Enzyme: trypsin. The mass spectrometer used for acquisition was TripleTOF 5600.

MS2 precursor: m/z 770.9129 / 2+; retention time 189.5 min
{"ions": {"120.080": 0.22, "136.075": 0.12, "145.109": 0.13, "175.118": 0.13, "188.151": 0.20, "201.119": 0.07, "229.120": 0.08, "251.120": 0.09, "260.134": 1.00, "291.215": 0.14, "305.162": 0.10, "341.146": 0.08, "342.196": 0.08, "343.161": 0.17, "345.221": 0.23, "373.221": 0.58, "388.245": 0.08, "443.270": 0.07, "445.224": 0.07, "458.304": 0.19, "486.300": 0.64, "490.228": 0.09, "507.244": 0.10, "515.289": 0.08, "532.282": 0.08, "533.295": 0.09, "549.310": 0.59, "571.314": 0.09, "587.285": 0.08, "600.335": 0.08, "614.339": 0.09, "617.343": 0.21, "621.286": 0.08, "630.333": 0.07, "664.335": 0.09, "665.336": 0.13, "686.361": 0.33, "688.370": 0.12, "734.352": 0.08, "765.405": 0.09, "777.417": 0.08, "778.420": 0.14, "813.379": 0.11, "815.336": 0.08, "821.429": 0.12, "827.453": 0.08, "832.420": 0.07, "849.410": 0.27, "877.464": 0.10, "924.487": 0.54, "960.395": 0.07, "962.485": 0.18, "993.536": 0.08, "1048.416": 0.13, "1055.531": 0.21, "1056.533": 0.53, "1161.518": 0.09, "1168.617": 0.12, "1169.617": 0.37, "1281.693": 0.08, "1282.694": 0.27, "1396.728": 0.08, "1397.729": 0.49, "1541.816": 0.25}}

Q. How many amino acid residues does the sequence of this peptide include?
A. A total of 11 residues.

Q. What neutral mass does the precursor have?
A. Take the m/z, subtract 1.00728, multiply what remains by 2, and you get 1539.811 Da.

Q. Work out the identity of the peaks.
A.
  175.12 y1 +R
  549.31 y4 +NIF
  664.34 y5 +D
  777.42 y6 +I
  924.49 y7 +F
  1055.53 y8 +M
  1168.62 y9 +L
  1281.69 y10 +I
  260.13 b1 +[+144.1021]-D
  373.22 b2 +I
  486.30 b3 +L
  617.34 b4 +M
  305.16 y2-17
  532.28 y4-17
  345.22 a2
  458.30 a3
  343.16 int(IDN)
  490.23 int(FIDN)
  120.08 immonium F
  145.11 tag ion

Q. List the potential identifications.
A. {"[+144.1021]-DILMFIDNIFR": "99%"}